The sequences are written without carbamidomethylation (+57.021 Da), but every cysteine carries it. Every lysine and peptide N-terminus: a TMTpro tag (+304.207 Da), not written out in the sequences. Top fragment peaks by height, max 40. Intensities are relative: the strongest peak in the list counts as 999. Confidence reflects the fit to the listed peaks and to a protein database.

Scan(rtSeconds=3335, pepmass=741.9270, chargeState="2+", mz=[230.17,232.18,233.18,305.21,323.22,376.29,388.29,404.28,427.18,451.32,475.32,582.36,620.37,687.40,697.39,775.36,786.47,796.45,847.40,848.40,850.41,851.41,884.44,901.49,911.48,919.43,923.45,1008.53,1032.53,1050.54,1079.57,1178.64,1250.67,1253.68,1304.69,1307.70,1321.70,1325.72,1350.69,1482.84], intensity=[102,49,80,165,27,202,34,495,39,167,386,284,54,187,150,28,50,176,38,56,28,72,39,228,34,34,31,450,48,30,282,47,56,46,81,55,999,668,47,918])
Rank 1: VAPDVDMK
P(correct): 99%
Modifications: only the fixed ones | Calculated mass: 1481.8409 Da | Bond coverage: 7 of 7 | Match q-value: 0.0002 | Neutral mass: 1481.839 Da
Fragment ions: 305.21 is cleaved tag | 376.29 is a1 | 404.28 is b1 | 427.18 is int PDVD | 451.32 is y1 | 475.32 is b2 | 582.36 is y2 | 687.40 is b4 | 697.39 is y3 | 786.47 is b5 | 796.45 is y4 | 901.49 is b6 | 911.48 is y5 | 1008.53 is y6 | 1032.53 is b7 | 1079.57 is y7 | 1482.84 is parent

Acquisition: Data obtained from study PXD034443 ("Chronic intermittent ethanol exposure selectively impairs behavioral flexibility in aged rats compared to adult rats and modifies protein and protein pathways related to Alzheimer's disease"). Sampled organism(s): Rattus norvegicus. enzyme=trypsin. The mass spectrometer was Q Exactive HF.